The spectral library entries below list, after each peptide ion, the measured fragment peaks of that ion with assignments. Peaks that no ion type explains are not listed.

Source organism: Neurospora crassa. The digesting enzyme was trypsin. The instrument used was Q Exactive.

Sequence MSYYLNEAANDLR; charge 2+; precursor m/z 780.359
104.053 8 imm. M
136.076 100 imm. Y
175.119 15 y1
201.070 8 b2-H2O
201.123 10 int(DL-CO)
219.080 9 b2
223.108 7 int(SY-CO)
229.119 15 int(DL)
251.103 8 int(SY)
288.203 62 y2
299.139 22 int(YY-CO)
327.133 8 int(YY)
364.133 37 b3-H2O
382.143 18 b3
414.168 8 int(SYY)
588.307 11 y5
659.347 26 y6
788.393 15 y7
902.434 44 y8
1015.514 30 y9
1178.580 13 y10
Posterior probability: 0.99

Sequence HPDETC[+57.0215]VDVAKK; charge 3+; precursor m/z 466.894
102.055 6 imm. E
110.072 57 imm. H
129.103 100 y1-H2O
130.087 11 y1-NH3
133.043 35 imm. C(cam)
147.113 16 y1
187.108 11 int(VD-CO)
200.140 28 int(AK)
213.087 7 int(PD)
215.103 11 int(VD)
235.120 28 b2
275.209 15 y2
332.136 22 b3-H2O
342.129 6 int(PDE)
346.245 15 y3
350.145 6 b3
445.314 13 y4
479.189 13 b4
560.341 26 y5
562.226 14 b5-H2O
580.237 14 b5
659.411 8 y6
722.256 8 b6-H2O
740.267 10 b6
Posterior probability: 0.99

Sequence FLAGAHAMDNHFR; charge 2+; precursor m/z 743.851
110.072 100 imm. H
120.081 83 imm. F
158.093 16 y1-NH3
175.119 100 y1
181.109 16 int(AH-CO)
185.129 15 int(LA)
209.103 26 int(AH)
233.165 85 a2
242.150 38 int(LAG)
261.160 37 b2
266.126 19 int(GAH)
337.164 21 int(AGAH)
371.208 13 b4-H2O
459.247 14 y3
514.230 33 y8²⁺
556.263 17 y4-NH3
573.289 79 y4
578.259 13 y10²⁺
613.783 17 y11²⁺
670.325 13 y12²⁺
688.323 27 y5
819.358 54 y6
890.396 97 y7
1027.451 47 y8
1155.508 25 y10
1226.548 26 y11
Posterior probability: 0.99

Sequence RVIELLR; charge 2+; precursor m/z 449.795
112.087 20 imm. R-NH3
157.108 14 y1-H2O
158.093 25 y1-NH3
175.119 100 y1
215.139 12 int(IE-CO)
239.151 8 b2-NH3
243.134 8 int(IE)
271.177 11 y2-NH3
401.287 14 y3
441.283 39 parent-NH3²⁺
470.310 9 a4
481.279 19 b4-NH3
498.304 42 b4
530.331 7 y4
583.394 14 a5
594.359 13 b5-NH3
611.389 37 b5
643.416 26 y5
696.478 21 a6
724.472 11 b6
742.483 24 y6
Posterior probability: 0.99

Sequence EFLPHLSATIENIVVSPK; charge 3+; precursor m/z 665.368
102.056 32 a1
110.072 38 imm. H
120.081 75 imm. F
129.103 52 y1-H2O
130.087 25 y1-NH3
147.113 52 y1
187.145 28 int(TI-CO)
200.140 20 int(NI-CO)
215.139 19 int(TI)
226.156 22 y2-H2O
228.135 22 int(NI)
235.120 44 int(PH)
244.166 100 y2
249.124 43 a2
277.118 19 b2
327.203 17 int(NIV)
331.198 94 y3
430.268 37 y4
529.336 64 y5
606.304 31 b5-H2O
642.424 17 y6
719.389 21 b6-H2O
756.462 32 y7
806.422 17 b7-H2O
877.459 19 b8-H2O
885.507 26 y8
978.503 29 b9-H2O
Posterior probability: 0.99